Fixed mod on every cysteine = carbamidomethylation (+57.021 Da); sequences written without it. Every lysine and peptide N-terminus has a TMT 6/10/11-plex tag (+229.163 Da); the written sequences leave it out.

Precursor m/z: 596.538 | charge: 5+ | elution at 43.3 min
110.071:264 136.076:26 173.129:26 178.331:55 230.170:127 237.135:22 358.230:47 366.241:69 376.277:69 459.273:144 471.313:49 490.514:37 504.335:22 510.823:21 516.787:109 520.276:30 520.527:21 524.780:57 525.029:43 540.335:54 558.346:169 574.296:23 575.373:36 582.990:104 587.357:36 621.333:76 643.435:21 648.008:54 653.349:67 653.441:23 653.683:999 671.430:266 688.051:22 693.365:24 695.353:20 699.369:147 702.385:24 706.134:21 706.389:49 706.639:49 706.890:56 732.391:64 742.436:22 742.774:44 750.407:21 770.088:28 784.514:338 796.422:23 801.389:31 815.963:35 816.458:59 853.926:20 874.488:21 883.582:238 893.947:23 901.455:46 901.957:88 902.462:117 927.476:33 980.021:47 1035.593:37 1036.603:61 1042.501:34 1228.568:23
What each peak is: 376.277 (y_1 +K), 504.335 (y_2 +Q), 575.373 (y_3 +A), 366.241 (y_4^2 +R), 459.273 (y_6^2 +AD), 516.787 (y_7^2 +D), 574.296 (y_8^2 +D), 695.353 (y_10^2 +NQ), 582.990 (y_11^3 +K), 621.333 (y_12^3 +D), 980.021 (y_13^2 +P), 653.683 (y_13^3), 699.369 (y_14^3 +H), 732.391 (y_15^3 +V), 770.088 (y_16^3 +L), 874.488 (y_19^3 +LSI), 358.230 (b_1 +Q), 471.313 (b_2 +L), 558.346 (b_3 +S), 671.430 (b_4 +I), 784.514 (b_5 +L), 883.582 (b_6 +V), 510.823 (b_7^2 +H), 688.051 (b_14^3), 540.335 (b_3-H2O), 643.435 (a_4), 237.135 (internal VH), 927.476 (internal PDKNQD), 110.071 (imm(H)), 230.170 (cleaved tag)
What it could be: {"QLSILVHPDKNQDDADRAQK": 0.99}
Formula: C120[13C]12H219N34[15N]3O40
Calculated monoisotopic mass: 2977.6554 Da
Bonds covered: 17 of 19
Protein match: DnaJ homolog subfamily C member 8 (DNAJC8, O75937)
Position in protein: 79-98
Taxon: Homo sapiens
Measured neutral mass: 2977.654 Da

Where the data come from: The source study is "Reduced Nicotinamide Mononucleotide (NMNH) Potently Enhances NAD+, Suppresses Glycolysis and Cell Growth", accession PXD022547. The sample originates from Homo sapiens. The digest was prepared with trypsin. Recorded with HCD fragmentation (instrument: Orbitrap Fusion Lumos).